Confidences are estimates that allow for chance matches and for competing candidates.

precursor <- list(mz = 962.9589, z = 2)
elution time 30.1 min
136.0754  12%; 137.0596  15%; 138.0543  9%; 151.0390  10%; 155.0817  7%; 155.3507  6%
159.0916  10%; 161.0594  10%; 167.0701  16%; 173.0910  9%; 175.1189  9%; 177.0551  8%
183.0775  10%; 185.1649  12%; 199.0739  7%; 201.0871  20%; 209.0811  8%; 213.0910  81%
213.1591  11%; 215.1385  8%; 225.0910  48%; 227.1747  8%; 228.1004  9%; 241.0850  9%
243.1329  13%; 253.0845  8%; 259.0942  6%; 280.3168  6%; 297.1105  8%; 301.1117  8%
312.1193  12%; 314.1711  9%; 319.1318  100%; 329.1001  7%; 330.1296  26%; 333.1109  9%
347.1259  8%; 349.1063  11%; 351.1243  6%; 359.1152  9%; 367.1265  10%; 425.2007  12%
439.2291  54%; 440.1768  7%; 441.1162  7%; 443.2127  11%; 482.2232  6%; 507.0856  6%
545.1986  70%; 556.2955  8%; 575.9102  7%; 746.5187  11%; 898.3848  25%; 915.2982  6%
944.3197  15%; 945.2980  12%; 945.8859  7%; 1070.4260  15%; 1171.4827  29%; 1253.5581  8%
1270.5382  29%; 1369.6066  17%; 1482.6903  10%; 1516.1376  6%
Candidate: EAEILVVTGDNFGC[+71.0371]GSSR
Match confidence: 65%
Not ruled out: anything else (35%)
Precursor neutral mass: 1923.903 Da
Annotation:
173.0910  a2
175.1189  y1
183.0775  b2-H2O
201.0871  b2
312.1193  b3-H2O
314.1711  int AEI
330.1296  b3
425.2007  b4-H2O
443.2127  b4
556.2955  b5
898.3848  y8
1070.4260  y10
1171.4827  y11
1270.5382  y12
1369.6066  y13
1482.6903  y14

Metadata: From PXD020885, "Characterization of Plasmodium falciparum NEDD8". Sample from Saccharomyces cerevisiae. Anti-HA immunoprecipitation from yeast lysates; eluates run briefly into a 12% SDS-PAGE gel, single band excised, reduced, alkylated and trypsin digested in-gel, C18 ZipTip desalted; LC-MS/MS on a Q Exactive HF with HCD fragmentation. Experimental condition: strain: BY4741; material: anti-HA immunoprecipitate of cell lysate; genotype: wild type; treatment: anti-HA immunoprecipitation; medium: YPD; extract: in-gel tryptic digest. enzyme=trypsin. Instrument: Q Exactive HF, HCD.